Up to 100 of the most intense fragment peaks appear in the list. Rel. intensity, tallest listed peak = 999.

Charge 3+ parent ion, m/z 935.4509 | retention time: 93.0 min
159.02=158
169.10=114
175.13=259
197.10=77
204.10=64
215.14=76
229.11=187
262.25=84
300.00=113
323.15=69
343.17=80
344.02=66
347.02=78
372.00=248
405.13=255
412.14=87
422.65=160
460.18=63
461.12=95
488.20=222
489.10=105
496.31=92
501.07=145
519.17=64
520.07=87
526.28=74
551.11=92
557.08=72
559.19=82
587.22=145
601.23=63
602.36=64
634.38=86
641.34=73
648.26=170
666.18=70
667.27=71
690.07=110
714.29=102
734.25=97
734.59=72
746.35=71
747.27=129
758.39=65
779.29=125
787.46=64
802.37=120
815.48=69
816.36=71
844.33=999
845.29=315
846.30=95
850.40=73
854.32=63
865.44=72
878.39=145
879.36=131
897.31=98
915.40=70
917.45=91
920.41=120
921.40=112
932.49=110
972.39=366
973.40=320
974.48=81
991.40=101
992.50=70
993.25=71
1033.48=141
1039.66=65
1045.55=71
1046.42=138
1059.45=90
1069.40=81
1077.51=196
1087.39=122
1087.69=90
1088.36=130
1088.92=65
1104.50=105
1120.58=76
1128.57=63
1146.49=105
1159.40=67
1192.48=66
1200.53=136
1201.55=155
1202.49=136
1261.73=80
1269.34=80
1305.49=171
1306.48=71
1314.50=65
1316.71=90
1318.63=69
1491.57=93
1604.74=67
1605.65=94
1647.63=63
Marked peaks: y1 +R (175.13), y3 +TE (405.13), y4 +D (520.07), y5 +Q (648.26), y6 +V (747.27), y7 +P (844.33), y7++ (422.65), y8 +A (915.40), y9 +G (972.39), y10 +D (1087.39), y11 +L (1200.53), y17++ (991.40), b3 +C(pyrocam)EV (372.00), b4 +E (501.07), b12 (1305.49), b13 +W (1491.57), b13++ (746.35), b14 +L (1604.74), y8-H2O (897.31), y10-H2O (1069.40), b15-H2O++ (850.40), b10 or y19-H2O++ (1059.45), imm W (159.02), y7 isotope (845.29), b12 isotope (1306.48)
Hits:
1. C(pyrocam)EVEAPGPVHVFWLLDGAPVQDTER	moderate

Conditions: The protein sample was treated with trypsin for digestion. The spectra were recorded with HCD fragmentation. MS2 resolution: low (0.5 m/z tolerance).